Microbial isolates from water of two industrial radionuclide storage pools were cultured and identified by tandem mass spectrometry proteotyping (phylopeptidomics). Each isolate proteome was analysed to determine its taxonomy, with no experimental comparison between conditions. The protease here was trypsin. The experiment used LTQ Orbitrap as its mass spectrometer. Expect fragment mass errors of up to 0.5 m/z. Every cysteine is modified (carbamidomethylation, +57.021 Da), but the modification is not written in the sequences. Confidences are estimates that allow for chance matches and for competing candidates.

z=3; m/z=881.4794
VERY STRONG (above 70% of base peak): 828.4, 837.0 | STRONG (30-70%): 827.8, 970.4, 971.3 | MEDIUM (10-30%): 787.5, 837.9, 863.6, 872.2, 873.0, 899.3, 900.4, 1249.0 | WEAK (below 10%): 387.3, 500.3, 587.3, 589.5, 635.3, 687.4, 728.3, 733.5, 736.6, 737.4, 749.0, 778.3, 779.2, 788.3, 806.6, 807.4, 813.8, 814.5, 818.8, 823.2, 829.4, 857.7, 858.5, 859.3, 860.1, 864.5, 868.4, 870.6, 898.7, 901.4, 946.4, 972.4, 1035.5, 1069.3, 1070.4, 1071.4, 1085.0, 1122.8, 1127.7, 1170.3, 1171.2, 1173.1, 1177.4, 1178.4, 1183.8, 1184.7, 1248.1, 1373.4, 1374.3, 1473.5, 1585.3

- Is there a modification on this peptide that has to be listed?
  Nope.

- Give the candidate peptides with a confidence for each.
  {"HGPLALVTEQMPVVTVAPNDALLEK": "99%"}

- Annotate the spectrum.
  b13^2+ = 687.4, y14^2+ = 733.5, b15-H2O^2+ = 778.3, b15^2+ = 787.5, b16-H2O^2+ = 827.8, b16^2+ = 837.0, b17^2+ = 872.2, y8 = 899.3, y9 = 970.4, y9 isotope = 971.3, y10 = 1069.3, y10 isotope = 1070.4, b22^2+ = 1127.7, y11 = 1170.3, y11 isotope = 1171.2, b11 = 1177.4, b11 isotope = 1178.4, b24^2+ = 1249.0, b13 = 1373.4, b13 isotope = 1374.3

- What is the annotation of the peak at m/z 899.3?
  That peak, m/z 899.3, is y8: the last 8 residues (PNDALLEK), charge 1+.

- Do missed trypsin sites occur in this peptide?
  The peptide contains none.